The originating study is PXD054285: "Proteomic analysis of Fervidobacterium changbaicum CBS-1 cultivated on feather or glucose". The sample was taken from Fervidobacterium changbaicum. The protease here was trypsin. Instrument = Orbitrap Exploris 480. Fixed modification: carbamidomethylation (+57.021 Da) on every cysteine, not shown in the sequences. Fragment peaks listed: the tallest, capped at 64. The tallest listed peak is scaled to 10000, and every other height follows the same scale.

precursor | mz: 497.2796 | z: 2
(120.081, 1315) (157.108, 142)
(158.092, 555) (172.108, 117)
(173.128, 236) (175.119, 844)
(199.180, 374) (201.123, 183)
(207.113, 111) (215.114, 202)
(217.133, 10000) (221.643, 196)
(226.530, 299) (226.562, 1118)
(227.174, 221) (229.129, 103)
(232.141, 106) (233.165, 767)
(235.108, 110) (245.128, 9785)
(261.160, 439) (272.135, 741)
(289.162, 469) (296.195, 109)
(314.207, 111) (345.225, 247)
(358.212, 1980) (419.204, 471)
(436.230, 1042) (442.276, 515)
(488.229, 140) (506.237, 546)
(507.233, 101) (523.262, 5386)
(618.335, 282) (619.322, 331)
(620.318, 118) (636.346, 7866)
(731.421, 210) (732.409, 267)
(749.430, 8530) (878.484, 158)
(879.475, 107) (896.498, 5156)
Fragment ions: immonium F = 120.08; y1-H2O+ = 157.11; y1-NH3+ = 158.09; internal-IS-CO = 173.13; y1+ = 175.12; internal-II-CO = 199.18; internal-IS = 201.12; internal-SF-CO = 207.11; y2-NH3+ = 215.11; a2+ = 217.13; internal-II = 227.17; y2+ = 232.14; internal-FI-CO = 233.17; internal-SF = 235.11; b2+ = 245.13; internal-FI = 261.16; y3-NH3+ = 272.14; y3+ = 289.16; internal-IIS-H2O = 296.20; internal-IIS = 314.21; b3+ = 358.21; y4-NH3+ = 419.20; y4+ = 436.23; y5-NH3+ = 506.24; y5+ = 523.26; y6-H2O+ = 618.34; y6-NH3+ = 619.32; y6+ = 636.35; y7-H2O+ = 731.42; y7-NH3+ = 732.41; y7+ = 749.43; y8-H2O+ = 878.48; y8-NH3+ = 879.48; y8+ = 896.50
Top hit: PFIISFGGR
Estimated probability: 0.99
Mods: none
Monoisotopic mass: 992.5444 Da
Share of listed intensity explained: 95%
Bonds covered: 8 of 8
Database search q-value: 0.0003
Source protein: ABC transporter substrate-binding protein (CBS1_05495, A0ABX5QRX1)
Organism: Fervidobacterium changbaicum
Precursor neutral mass: 992.545 Da
Peptide ends: one end was not made by the enzyme